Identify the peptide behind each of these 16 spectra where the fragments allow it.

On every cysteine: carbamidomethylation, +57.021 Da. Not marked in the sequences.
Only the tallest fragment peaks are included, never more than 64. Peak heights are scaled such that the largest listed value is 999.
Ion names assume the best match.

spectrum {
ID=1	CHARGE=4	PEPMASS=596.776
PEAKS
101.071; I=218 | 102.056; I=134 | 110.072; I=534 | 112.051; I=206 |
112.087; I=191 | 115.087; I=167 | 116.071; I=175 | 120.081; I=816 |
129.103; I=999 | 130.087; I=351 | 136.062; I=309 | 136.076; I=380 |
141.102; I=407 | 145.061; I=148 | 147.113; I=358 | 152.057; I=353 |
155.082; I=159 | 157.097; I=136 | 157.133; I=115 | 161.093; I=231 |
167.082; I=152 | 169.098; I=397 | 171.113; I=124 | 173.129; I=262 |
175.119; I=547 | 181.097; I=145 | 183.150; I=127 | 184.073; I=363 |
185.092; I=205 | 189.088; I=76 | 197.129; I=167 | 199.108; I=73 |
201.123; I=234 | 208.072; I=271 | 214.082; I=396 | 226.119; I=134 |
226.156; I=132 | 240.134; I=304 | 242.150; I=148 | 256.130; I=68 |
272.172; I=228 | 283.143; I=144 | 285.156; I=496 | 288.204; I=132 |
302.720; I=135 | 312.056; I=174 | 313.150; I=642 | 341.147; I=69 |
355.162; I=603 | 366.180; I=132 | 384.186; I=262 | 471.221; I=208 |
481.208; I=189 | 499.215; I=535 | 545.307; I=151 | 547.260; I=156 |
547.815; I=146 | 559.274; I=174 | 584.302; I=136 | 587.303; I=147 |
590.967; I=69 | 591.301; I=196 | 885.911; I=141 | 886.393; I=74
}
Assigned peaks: no assignments
Possible peptides: not identified

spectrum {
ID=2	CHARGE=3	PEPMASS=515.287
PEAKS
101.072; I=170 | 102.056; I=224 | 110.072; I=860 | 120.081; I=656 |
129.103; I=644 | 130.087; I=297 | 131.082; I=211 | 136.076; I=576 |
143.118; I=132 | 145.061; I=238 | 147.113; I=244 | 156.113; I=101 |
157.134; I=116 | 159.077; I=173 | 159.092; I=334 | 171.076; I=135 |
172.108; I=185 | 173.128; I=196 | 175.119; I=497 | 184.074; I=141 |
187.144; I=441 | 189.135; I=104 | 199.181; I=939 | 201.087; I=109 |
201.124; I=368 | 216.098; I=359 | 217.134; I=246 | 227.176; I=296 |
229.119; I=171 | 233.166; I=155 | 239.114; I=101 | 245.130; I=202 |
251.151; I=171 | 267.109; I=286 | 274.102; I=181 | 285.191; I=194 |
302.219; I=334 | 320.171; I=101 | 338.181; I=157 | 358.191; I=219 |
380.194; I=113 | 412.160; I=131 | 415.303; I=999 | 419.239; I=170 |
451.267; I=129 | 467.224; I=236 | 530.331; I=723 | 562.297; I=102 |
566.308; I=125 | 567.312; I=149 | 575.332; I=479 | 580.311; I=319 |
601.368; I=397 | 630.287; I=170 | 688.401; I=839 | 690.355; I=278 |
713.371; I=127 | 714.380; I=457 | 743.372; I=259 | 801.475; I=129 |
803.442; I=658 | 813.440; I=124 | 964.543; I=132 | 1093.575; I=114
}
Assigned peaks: no assignments
Possible peptides: not identified

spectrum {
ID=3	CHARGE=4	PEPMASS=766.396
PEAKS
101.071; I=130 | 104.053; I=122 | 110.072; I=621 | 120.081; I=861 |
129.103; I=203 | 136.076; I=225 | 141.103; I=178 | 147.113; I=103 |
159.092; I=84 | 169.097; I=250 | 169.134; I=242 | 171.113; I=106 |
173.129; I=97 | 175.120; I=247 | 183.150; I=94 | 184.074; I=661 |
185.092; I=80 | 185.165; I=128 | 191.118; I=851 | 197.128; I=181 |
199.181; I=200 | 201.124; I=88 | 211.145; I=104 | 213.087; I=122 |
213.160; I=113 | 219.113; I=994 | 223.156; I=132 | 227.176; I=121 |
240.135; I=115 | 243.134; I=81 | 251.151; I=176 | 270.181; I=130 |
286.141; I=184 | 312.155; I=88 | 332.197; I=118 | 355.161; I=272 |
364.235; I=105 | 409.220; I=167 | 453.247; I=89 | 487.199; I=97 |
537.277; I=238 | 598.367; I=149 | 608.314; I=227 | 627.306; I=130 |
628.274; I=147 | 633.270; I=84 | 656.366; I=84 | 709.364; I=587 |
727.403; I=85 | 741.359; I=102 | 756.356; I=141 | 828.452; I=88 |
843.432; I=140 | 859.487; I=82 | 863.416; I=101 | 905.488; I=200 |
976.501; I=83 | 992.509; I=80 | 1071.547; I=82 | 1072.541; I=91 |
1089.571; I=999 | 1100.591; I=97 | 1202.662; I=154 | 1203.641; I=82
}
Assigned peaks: no assignments
Possible peptides: unassigned

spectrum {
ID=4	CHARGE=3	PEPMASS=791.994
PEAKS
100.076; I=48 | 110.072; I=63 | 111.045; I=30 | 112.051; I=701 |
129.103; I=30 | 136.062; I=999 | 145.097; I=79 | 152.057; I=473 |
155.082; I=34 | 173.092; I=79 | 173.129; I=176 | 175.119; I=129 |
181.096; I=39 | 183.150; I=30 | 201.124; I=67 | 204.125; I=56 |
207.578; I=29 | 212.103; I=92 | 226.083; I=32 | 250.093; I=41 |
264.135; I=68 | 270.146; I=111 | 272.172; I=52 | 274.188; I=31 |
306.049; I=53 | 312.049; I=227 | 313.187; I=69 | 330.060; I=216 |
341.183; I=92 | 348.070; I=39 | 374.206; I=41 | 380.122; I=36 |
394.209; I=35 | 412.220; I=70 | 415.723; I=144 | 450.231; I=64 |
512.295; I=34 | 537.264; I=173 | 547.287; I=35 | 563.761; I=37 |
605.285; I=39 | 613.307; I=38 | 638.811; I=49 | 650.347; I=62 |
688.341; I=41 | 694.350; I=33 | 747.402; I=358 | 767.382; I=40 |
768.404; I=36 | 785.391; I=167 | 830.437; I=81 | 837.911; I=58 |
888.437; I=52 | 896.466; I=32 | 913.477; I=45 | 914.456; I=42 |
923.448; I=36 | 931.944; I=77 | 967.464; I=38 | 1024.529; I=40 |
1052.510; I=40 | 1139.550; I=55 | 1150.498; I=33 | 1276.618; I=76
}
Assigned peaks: no assignments
Possible peptides: no reliable match

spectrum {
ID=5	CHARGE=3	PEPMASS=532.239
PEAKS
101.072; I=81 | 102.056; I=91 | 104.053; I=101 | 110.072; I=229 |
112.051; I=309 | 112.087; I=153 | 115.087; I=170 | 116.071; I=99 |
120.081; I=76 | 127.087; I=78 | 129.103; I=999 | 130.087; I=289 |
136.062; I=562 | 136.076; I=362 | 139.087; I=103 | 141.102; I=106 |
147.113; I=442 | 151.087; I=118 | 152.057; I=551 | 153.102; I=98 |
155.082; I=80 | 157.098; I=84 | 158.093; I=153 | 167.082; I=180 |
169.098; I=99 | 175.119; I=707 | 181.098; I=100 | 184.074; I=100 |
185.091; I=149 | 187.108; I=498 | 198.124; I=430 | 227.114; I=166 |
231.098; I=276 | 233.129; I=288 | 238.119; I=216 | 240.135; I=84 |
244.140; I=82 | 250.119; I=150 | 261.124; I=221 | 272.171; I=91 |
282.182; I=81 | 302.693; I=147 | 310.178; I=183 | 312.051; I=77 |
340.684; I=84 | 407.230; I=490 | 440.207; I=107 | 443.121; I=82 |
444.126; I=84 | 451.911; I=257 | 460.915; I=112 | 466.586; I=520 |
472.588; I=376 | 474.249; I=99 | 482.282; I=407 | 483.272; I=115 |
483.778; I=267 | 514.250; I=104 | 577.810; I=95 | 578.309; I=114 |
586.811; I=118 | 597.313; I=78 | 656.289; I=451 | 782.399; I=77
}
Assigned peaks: no assignments
Possible peptides: not identified

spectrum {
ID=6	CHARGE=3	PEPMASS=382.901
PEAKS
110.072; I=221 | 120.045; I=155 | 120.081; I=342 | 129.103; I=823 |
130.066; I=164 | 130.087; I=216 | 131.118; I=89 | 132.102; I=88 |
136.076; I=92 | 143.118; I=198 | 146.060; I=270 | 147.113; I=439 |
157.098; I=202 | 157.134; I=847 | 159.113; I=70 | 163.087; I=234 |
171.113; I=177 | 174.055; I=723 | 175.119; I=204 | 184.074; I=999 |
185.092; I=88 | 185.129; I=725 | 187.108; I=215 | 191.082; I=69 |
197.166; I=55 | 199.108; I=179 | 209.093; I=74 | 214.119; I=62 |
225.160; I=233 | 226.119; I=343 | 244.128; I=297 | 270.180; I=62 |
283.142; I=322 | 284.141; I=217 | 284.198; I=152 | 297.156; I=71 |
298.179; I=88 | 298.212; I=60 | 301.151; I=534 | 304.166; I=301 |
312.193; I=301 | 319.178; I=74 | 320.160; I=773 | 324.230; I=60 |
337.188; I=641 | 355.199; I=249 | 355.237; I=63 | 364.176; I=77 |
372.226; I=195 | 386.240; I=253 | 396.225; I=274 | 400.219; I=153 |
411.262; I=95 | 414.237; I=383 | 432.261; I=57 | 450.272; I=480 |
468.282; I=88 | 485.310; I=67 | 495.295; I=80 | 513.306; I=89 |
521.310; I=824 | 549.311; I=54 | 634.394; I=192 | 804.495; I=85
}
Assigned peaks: no assignments
Possible peptides: unidentified

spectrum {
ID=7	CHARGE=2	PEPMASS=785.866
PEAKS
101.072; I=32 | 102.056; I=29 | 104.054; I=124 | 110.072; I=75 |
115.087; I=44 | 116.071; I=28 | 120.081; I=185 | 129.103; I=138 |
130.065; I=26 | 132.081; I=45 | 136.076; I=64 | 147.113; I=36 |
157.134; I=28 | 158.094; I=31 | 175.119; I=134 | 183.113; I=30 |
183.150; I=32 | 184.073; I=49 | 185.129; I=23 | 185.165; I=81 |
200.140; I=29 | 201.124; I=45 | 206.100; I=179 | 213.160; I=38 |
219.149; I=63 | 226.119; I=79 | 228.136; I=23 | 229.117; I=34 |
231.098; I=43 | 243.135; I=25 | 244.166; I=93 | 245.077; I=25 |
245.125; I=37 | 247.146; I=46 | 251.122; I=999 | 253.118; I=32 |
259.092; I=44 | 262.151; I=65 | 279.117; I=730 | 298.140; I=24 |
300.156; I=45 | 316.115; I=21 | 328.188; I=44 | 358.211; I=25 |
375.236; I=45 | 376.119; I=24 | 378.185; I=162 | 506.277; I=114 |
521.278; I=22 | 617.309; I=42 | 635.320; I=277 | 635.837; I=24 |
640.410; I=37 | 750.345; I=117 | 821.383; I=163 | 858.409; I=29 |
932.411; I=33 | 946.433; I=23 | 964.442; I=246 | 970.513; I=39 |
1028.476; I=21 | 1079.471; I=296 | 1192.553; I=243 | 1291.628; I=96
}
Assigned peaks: 101.07 -> immonium Q, 104.05 -> immonium M, 136.08 -> immonium Y, 158.09 -> y1-NH3+, 175.12 -> y1+, 245.13 -> y2-NH3+, 262.15 -> y2+, 358.21 -> y3-NH3+, 375.24 -> y3+
Possible peptides:
- MQYLSCRCPISR, very low

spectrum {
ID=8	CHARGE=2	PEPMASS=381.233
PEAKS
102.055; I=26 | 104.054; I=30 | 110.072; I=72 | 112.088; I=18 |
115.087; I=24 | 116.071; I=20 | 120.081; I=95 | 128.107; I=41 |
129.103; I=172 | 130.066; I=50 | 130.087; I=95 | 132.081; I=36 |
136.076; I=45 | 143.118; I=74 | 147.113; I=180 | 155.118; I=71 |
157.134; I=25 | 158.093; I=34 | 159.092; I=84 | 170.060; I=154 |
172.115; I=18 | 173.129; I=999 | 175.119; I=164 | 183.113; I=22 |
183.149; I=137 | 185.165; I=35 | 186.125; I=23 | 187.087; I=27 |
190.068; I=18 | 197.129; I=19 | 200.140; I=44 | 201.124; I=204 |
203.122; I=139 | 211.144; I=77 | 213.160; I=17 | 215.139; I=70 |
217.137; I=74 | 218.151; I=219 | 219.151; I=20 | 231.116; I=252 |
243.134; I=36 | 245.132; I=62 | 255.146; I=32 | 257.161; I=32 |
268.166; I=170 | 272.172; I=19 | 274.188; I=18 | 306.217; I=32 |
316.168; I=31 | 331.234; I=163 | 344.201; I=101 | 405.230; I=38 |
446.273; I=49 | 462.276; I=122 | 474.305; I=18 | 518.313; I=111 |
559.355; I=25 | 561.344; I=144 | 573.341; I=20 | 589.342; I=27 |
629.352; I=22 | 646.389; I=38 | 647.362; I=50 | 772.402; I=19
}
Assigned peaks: 104.05 -> immonium M, 129.10 -> y1-H2O+, 130.09 -> y1-NH3+, 147.11 -> y1+, 173.13 -> a2+, 183.11 -> b2-H2O+, 185.17 -> int. LV-CO, 200.14 -> y2-H2O+, 201.12 -> b2+, 203.12 -> int. VM-CO, 213.16 -> int. LV, 217.14 -> int. ML-CO, 218.15 -> y2+, 231.12 -> int. VM, 245.13 -> int. ML, 316.17 -> int. MLA, 331.23 -> y3+, 344.20 -> int. LVM, 462.28 -> y4+, 561.34 -> y5+
Possible peptides:
- SLVMLAK, high

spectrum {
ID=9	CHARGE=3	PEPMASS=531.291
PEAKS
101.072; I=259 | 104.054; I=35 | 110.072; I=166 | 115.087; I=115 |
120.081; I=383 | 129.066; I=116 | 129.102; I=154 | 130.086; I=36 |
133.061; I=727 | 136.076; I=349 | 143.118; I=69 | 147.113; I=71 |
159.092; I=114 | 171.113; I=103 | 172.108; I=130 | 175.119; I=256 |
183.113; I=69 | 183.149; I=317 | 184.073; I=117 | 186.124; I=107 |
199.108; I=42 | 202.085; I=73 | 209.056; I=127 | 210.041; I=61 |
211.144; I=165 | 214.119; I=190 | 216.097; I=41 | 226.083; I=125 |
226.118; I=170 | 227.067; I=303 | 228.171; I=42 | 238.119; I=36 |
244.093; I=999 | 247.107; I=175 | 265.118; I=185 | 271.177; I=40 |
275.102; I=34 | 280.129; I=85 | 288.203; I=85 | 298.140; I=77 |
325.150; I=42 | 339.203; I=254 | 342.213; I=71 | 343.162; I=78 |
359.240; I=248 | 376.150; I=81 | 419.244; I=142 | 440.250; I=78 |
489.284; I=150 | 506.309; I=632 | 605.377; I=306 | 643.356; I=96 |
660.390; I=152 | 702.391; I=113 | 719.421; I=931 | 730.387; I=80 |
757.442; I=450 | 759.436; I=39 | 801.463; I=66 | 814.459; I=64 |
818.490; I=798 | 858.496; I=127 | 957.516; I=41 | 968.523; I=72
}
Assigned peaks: no assignments
Possible peptides: unknown

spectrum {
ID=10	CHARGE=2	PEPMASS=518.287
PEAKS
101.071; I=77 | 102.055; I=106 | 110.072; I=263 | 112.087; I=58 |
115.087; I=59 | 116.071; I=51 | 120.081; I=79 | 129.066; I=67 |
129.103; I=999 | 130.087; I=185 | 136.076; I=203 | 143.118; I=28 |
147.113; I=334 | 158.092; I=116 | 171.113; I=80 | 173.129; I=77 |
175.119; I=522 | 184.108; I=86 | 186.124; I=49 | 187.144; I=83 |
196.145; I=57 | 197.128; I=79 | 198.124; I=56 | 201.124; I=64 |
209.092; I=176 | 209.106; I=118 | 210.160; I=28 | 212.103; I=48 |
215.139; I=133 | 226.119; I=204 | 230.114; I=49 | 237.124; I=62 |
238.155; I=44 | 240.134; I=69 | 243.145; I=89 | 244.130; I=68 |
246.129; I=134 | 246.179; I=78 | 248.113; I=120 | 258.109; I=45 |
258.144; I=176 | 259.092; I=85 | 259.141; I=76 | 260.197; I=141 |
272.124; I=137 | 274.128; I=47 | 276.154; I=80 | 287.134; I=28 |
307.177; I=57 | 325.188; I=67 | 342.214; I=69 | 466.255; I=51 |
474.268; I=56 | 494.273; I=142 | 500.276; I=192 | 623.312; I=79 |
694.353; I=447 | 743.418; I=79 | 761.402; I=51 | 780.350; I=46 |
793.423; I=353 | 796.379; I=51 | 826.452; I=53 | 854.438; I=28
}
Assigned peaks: 102.06 -> immonium E, 112.09 -> immonium R-NH3, 120.08 -> immonium F, 158.09 -> y1-NH3+, 175.12 -> y1+, 198.12 -> b4-H2O++, 226.12 -> b2-NH3+, 243.15 -> b2+, 259.14 -> y2-NH3+, 325.19 -> b3-NH3+, 342.21 -> b3+, 494.27 -> y4+, 623.31 -> y5+, 694.35 -> y6+, 793.42 -> y7+
Possible peptides:
- NKVAEFATR, high

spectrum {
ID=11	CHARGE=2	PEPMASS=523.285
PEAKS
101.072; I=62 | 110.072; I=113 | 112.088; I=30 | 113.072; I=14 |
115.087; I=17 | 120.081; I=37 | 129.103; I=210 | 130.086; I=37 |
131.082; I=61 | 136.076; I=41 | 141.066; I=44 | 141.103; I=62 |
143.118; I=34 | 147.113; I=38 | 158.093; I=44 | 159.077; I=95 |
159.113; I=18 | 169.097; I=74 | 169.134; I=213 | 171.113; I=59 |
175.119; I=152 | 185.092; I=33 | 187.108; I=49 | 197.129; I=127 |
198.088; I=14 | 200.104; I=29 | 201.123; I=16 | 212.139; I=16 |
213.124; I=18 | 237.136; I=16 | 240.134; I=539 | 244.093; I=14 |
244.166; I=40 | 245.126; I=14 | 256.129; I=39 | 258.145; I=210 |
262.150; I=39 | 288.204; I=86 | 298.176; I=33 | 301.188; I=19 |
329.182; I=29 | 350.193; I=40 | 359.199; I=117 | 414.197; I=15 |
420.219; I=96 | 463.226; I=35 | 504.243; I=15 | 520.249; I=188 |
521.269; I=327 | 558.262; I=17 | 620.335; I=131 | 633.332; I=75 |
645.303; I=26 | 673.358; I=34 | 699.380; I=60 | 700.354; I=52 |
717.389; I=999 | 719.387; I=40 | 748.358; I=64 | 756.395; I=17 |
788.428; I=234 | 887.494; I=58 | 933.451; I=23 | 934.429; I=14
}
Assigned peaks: 112.09 -> immonium R-NH3, 131.08 -> a2+, 141.07 -> b2-H2O+, 158.09 -> y1-NH3+, 159.08 -> b2+, 175.12 -> y1+, 245.13 -> y2-NH3+, 262.15 -> y2+, 359.20 -> y3+, 673.36 -> y7+, 887.49 -> y9+
Possible peptides:
- ASTLASGVPSR, low
- TVQPERTSK, very low
The fragments do not clearly separate these candidates.

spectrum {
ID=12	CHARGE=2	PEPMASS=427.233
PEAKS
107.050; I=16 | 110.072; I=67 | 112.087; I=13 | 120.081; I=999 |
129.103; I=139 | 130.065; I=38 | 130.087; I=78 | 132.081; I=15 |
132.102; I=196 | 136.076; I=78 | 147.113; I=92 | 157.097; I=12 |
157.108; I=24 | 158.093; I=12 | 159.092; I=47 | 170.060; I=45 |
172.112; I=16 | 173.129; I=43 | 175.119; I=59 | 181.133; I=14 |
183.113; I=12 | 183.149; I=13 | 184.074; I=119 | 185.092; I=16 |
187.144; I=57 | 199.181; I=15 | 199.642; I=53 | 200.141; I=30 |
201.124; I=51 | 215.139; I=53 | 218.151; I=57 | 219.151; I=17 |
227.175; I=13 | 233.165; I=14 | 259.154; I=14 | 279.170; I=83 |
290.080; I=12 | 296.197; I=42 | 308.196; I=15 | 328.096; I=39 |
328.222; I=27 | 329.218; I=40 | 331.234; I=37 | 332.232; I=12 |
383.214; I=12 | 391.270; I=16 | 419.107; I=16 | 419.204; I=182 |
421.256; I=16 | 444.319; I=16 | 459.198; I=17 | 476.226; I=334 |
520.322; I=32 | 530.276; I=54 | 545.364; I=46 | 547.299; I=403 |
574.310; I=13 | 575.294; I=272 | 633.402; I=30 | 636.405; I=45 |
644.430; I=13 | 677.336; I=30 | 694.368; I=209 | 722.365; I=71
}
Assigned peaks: no assignments
Possible peptides: none found

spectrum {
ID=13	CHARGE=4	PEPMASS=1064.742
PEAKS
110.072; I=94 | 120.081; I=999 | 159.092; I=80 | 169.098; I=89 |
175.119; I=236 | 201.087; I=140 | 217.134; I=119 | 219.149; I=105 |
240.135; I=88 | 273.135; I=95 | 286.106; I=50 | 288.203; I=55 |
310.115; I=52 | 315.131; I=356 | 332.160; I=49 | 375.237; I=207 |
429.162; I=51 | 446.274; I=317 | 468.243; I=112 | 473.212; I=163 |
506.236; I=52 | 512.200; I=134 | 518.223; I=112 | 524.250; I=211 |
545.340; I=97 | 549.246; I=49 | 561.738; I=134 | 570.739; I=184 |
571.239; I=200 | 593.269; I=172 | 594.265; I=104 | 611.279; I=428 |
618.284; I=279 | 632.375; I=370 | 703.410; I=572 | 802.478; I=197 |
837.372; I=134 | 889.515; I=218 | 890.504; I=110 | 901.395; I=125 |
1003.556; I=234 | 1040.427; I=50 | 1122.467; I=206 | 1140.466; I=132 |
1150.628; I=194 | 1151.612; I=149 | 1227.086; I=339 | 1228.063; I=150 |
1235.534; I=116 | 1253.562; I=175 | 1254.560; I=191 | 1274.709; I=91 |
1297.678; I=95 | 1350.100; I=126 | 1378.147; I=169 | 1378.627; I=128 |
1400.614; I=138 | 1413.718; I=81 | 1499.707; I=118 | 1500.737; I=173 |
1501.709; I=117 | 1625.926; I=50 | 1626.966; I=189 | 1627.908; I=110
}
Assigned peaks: no assignments
Possible peptides: no confident match

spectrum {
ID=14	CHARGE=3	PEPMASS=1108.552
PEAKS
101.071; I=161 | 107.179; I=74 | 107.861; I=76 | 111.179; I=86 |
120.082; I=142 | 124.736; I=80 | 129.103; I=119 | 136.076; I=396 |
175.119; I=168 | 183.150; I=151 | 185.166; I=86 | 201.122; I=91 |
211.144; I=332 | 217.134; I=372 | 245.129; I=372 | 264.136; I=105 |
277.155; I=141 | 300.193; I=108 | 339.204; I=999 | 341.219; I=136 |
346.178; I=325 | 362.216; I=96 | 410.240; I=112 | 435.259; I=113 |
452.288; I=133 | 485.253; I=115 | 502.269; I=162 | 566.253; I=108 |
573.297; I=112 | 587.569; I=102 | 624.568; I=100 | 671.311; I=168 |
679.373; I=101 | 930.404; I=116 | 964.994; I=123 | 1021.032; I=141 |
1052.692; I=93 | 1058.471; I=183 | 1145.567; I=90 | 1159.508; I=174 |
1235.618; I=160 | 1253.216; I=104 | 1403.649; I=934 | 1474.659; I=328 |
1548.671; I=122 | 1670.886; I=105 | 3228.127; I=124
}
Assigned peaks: no assignments
Possible peptides: no reliable match

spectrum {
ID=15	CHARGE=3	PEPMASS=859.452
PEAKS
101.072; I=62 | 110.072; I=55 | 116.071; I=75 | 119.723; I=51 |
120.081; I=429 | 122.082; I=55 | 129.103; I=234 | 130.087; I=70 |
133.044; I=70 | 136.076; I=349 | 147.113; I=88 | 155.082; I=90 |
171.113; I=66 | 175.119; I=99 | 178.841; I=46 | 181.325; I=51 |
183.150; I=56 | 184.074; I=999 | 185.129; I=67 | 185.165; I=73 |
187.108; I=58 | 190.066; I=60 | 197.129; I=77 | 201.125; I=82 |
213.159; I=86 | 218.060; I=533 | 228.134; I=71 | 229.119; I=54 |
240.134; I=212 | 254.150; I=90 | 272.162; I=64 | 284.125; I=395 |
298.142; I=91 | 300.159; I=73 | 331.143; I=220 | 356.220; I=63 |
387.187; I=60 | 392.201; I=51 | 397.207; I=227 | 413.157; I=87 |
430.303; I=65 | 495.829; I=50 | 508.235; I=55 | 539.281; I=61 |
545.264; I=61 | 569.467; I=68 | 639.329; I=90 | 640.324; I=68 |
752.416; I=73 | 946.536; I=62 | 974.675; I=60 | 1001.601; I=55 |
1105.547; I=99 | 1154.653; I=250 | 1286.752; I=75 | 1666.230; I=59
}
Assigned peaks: no assignments
Possible peptides: not identified

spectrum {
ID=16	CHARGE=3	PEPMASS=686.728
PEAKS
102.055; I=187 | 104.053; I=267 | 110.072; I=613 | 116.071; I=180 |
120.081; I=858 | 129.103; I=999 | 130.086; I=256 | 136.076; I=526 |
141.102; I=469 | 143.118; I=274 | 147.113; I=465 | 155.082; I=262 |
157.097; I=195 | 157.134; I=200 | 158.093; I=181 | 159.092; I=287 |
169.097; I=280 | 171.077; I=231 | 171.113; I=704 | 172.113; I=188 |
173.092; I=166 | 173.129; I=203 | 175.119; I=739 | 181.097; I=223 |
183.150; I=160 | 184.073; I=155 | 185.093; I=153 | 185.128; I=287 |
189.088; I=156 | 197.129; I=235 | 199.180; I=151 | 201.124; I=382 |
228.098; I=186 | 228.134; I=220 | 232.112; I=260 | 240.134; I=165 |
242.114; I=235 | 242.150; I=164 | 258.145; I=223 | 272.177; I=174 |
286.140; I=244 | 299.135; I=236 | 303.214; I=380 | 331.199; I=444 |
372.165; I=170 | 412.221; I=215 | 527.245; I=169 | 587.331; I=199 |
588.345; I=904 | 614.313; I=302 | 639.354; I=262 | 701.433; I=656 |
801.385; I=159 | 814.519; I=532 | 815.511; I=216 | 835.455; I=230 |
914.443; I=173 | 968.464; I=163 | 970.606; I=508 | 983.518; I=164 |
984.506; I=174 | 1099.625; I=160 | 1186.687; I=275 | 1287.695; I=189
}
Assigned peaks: no assignments
Possible peptides: unassigned

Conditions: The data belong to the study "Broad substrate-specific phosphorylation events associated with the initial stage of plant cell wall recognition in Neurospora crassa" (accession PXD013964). Source organism: Neurospora crassa. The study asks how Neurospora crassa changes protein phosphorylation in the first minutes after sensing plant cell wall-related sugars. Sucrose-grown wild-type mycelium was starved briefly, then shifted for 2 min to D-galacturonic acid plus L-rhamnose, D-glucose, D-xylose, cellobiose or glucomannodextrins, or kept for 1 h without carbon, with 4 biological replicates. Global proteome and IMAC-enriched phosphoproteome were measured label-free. Protease used: trypsin. Measured on Q Exactive.